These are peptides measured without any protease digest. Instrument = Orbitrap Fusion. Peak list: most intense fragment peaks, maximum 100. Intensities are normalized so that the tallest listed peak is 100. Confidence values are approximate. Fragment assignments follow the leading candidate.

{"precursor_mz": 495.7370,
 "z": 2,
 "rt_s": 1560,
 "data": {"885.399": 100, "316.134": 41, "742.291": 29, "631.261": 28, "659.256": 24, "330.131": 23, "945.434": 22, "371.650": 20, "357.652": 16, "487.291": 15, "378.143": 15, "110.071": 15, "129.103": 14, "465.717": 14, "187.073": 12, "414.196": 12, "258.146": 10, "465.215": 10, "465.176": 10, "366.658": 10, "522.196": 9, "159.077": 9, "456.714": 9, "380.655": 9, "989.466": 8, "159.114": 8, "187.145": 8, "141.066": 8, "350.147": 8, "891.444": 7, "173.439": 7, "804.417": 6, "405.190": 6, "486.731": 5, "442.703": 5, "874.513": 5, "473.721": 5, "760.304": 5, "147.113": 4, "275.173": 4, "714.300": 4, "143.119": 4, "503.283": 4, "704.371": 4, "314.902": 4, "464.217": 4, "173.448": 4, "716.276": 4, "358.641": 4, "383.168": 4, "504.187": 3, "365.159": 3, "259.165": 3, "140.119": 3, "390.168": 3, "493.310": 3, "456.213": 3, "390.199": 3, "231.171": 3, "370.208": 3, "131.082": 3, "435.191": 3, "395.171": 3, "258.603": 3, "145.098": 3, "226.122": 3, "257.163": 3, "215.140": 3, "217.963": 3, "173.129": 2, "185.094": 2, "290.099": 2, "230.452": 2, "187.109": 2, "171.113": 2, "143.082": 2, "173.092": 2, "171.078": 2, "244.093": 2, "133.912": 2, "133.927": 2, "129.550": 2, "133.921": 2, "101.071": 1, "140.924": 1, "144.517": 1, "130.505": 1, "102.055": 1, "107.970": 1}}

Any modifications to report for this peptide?
Yes, the peptide bears cyclisation to pyroglutamate on the N-terminus.

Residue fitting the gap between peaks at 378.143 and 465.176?
The difference is 87.033, which corresponds to serine (S), residue mass 87.032.

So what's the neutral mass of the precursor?
With 1.00728 as the proton mass, (m/z − 1.00728) × 2 = 989.459 Da.

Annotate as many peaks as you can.
b7-H2O 742.291
a6 631.261
b6 659.256
b6 2+ 330.131
b7-H2O 2+ 371.650
b3 378.143
immonium H 110.071
b4 465.176
b5 522.196
b7 2+ 380.655
a3 350.147
parent-H2O 2+ 486.731
b7 760.304
int(SGHT) 383.168
b5-H2O 504.187
y2 231.171
immonium Q 101.071
immonium E 102.055

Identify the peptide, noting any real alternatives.
(pyro)-QEHSGHTIV
Conf.: 0.95
Close rivals: n/a

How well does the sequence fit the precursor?
Theoretical m/z = 495.7356, thus error = +2.8 ppm.

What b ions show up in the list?
b3, b4, b5, b6 and b7.

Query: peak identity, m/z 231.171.
mz=231.171; ion=y2; description=the last 2 residues (IV), charge 1+

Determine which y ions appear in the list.
y2.